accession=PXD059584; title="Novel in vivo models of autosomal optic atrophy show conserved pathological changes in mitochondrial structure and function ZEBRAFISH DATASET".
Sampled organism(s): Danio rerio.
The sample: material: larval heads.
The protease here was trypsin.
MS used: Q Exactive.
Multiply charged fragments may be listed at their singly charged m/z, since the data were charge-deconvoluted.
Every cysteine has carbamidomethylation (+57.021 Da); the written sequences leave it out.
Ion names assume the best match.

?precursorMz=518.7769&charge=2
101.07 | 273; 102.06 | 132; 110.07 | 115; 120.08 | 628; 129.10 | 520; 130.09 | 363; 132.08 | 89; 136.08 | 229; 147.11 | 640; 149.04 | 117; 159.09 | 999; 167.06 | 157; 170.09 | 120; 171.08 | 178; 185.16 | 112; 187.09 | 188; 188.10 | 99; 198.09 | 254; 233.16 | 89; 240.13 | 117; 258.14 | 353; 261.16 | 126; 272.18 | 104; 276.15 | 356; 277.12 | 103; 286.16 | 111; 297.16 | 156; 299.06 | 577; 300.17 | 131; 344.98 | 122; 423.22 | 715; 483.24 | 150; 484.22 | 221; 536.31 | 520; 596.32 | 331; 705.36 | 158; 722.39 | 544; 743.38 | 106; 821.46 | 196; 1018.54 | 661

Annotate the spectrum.
147.11 [y1] | 276.15 [y2] | 423.22 [y3] | 536.31 [y4] | 722.39 [y5] | 821.46 [y6] | 129.10 [y1-H2O] | 130.09 [y1-NH3] | 258.14 [y2-H2O] | 705.36 [y5-NH3] | 198.09 [b2-H2O] | 297.16 [b3-H2O] | 483.24 [b4-H2O] | 484.22 [b4-NH3] | 596.32 [b5-H2O] | 743.38 [b6-H2O] | 101.07 [a1] | 188.10 [a2] | 233.16 [internal LF-CO] | 261.16 [internal LF] | 272.18 [internal WL-CO] | 277.12 [internal FE] | 286.16 [internal VW] | 300.17 [internal WL] | 102.06 [imm. E] | 120.08 [imm. F] | 159.09 [imm. W]

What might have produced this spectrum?
QSVWLFEK
Est. probability: 99%
Competing matches: none in contention

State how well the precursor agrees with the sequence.
The calculated m/z comes out at 518.7767, for an error of +0.3 ppm.